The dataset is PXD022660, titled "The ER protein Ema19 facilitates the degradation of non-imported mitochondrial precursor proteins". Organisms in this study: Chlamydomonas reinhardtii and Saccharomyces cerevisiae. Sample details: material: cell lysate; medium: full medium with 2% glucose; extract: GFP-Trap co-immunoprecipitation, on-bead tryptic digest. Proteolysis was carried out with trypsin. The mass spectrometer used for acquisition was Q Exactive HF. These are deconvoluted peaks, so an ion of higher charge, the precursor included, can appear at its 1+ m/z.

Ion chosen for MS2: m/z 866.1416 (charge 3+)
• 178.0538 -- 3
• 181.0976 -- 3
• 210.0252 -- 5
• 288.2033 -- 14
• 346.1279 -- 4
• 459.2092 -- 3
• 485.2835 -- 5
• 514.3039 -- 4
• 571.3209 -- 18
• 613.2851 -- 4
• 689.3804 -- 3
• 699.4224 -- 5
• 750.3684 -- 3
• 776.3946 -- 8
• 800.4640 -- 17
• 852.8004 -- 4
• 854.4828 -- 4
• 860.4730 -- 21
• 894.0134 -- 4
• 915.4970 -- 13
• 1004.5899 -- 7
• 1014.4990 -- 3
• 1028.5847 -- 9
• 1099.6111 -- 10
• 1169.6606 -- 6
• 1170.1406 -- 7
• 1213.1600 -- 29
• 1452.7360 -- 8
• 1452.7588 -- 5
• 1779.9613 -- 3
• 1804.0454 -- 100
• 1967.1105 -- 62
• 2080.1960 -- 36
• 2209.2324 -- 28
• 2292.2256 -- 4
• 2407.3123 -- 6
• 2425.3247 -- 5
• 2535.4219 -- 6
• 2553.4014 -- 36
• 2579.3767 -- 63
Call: VSAELLQQLAEMALDLDAGALLRR, low, 60%
Neutral mass: 2595.403 Da
Annotated peaks:
- y8-NH3, 854.4828
- precursor-NH3 3+, 860.4730
- y10, 1099.6111
- y21 2+, 1170.1406